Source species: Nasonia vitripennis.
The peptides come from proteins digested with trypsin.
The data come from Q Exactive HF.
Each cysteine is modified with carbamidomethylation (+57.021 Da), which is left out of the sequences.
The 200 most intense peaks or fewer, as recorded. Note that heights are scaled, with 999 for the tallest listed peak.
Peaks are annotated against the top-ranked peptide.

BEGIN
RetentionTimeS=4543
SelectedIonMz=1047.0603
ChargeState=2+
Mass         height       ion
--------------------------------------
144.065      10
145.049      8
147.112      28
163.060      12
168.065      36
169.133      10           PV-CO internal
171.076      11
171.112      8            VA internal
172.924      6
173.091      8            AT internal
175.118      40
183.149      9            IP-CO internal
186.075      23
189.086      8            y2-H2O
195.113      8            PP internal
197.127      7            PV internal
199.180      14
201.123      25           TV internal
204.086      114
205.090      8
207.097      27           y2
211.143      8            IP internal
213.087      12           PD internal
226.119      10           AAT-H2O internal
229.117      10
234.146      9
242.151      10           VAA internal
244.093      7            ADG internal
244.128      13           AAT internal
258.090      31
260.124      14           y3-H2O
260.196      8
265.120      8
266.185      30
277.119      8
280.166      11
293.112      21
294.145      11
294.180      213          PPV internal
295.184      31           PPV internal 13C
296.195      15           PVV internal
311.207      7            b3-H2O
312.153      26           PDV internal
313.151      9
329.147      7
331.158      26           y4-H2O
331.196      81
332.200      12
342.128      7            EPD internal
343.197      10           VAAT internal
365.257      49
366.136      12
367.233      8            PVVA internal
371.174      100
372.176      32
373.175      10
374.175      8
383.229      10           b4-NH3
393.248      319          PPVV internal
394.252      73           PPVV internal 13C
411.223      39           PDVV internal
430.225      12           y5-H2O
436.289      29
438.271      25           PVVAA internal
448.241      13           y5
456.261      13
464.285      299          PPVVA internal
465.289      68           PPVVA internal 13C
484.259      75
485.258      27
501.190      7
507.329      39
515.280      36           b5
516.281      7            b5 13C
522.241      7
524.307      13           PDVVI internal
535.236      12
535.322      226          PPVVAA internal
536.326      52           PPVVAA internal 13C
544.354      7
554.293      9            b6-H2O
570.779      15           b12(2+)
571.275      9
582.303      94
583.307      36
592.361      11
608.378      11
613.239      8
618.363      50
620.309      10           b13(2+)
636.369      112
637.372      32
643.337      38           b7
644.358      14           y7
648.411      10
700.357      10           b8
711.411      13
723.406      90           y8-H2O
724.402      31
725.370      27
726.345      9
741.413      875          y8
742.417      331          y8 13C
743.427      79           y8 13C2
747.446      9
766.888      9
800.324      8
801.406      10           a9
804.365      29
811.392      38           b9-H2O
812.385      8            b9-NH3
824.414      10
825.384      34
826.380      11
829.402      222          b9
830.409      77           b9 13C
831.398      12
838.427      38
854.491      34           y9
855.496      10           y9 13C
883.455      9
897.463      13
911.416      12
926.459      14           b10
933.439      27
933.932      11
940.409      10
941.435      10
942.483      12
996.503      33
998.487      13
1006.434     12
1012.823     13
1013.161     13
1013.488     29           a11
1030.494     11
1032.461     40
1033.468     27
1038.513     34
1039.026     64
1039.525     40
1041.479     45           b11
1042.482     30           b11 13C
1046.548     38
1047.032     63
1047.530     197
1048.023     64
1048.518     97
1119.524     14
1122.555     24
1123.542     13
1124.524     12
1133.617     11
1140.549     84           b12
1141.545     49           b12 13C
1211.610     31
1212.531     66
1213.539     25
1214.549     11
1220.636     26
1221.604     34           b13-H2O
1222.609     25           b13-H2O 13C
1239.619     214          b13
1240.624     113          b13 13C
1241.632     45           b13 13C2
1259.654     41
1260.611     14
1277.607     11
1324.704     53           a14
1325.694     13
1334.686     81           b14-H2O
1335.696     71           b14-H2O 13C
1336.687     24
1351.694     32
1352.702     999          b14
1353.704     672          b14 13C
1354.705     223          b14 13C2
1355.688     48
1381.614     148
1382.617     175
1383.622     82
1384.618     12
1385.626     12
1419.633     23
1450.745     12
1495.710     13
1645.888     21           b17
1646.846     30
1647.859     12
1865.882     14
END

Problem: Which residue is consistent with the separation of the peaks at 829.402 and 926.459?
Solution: Measured gap 97.057 versus residue mass 97.053: a match to proline (P).

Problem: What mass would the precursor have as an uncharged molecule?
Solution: That works out to 2092.106 Da: (m/z − 1.00728) × 2.

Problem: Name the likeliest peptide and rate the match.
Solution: {"KTVADGAGEPDVVIPPVVAATS": "99%"}

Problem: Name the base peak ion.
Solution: The m/z 1352.702 peak is b14, meaning the first 14 residues (KTVADGAGEPDVVI), charge 1+.

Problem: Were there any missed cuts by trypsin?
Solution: Missed cleavages: 1; C-terminal to K1.

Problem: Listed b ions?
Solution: b5, b7, b8, b9, b10, b11, b12, b13, b14 and b17.